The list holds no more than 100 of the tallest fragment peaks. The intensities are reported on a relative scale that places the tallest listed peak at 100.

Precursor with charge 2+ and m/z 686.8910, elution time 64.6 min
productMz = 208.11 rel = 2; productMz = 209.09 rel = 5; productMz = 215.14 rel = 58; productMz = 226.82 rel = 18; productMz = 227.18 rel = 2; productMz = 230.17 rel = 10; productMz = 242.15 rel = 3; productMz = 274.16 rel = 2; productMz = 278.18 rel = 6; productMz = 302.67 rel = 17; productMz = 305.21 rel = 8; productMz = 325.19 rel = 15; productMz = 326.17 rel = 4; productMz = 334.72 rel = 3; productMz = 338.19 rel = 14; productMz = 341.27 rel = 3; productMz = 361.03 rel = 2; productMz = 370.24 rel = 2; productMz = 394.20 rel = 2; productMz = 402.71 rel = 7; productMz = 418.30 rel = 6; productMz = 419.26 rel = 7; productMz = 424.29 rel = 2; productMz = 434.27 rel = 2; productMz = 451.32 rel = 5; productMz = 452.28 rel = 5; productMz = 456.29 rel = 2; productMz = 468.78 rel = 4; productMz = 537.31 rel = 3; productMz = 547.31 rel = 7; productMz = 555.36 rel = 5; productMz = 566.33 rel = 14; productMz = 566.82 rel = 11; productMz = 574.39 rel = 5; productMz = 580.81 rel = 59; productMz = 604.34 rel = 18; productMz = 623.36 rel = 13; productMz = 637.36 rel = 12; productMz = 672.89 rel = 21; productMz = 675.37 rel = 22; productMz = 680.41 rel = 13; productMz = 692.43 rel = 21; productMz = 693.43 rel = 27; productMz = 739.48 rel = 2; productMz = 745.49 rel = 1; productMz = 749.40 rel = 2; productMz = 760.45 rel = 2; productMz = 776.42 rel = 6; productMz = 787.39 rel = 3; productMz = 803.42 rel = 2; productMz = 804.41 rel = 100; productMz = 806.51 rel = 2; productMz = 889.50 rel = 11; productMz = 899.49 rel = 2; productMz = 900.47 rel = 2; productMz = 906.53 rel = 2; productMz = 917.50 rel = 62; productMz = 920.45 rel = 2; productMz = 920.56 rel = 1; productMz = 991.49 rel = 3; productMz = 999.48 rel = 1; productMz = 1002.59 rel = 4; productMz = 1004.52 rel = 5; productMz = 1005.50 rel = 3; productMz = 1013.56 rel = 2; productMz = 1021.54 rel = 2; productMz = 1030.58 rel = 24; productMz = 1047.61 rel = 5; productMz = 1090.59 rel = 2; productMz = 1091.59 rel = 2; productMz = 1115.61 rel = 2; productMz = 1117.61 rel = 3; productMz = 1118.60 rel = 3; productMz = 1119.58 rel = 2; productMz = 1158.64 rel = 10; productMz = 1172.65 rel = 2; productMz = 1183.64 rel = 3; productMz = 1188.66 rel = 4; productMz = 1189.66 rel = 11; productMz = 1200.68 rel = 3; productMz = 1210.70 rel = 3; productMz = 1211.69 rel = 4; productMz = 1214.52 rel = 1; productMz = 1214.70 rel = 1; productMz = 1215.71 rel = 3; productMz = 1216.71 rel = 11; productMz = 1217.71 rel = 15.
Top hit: [TMTpro]-NQGAELIQPV
Est. probability: 99%
Elemental formula: C54[13C]7H102N14[15N]2O19 | Theoretical neutral mass: 1371.7683 Da | Mass error: -0.6 ppm | Share of listed intensity explained: 46% | Bonds covered: 8 of 9 | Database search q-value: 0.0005
Peak annotations: y2 (215.14), whole tag (305.21), y3-H2O (325.19), y3-NH3 (326.17), b1 (419.26), int LIQP (452.28), b2 (547.31), b3 (604.34), b4 (675.37), a5 (776.42), b5-NH3 (787.39), b5 (804.41), a6 (889.50), b6-H2O (899.49), b6-NH3 (900.47), b6 (917.50), a7 (1002.59), b7-NH3 (1013.56), b7 (1030.58), b8 (1158.64)

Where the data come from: The protein sample was treated with trypsin for digestion. Spectra from Orbitrap Fusion Lumos.